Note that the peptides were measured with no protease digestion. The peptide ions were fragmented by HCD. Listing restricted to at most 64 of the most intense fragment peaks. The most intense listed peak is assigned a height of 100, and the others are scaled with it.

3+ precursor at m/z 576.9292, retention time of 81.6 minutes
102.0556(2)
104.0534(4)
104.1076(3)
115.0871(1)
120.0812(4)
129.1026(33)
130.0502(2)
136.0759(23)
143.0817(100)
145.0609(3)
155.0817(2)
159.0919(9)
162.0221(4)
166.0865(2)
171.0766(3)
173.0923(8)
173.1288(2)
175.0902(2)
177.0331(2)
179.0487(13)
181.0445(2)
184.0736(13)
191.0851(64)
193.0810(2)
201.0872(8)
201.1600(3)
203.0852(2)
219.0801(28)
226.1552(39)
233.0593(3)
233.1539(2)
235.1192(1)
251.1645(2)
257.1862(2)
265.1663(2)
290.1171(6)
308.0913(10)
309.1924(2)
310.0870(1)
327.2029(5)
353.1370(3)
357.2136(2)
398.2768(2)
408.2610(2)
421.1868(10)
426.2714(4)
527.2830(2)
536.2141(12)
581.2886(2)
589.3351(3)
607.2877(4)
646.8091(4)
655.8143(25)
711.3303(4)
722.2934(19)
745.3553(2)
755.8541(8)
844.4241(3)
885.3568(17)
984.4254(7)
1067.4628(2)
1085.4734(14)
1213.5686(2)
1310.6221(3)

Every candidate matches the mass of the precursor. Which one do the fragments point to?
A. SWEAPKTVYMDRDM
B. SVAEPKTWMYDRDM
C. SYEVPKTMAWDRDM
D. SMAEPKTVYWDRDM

(D)

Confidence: 0.99
Fragment matches:
191.0851	a2
226.1552	int(PK)
219.0801	b2
655.8143	y10++
136.0759	immonium Y
722.2934	y5
885.3568	y6
1085.4734	y8
536.2141	y4
421.1868	y3
159.0919	immonium W
755.8541	y12++
201.0872	int(AE)
173.0923	int(AE-CO)
984.4254	y7
290.1171	b3
327.2029	int(PKT)
646.8091	y10-H2O++
426.2714	int(PKTV)
104.0534	immonium M
711.3303	y11-H2O++
607.2877	y9++
589.3351	int(PKTVY)
844.4241	b8
353.1370	y5-NH3++
1310.6221	y10
1067.4628	y8-H2O
309.1924	int(PKT-H2O)
745.3553	b7
175.0902	int(MA-CO)
203.0852	int(MA)
102.0556	immonium E
1213.5686	y9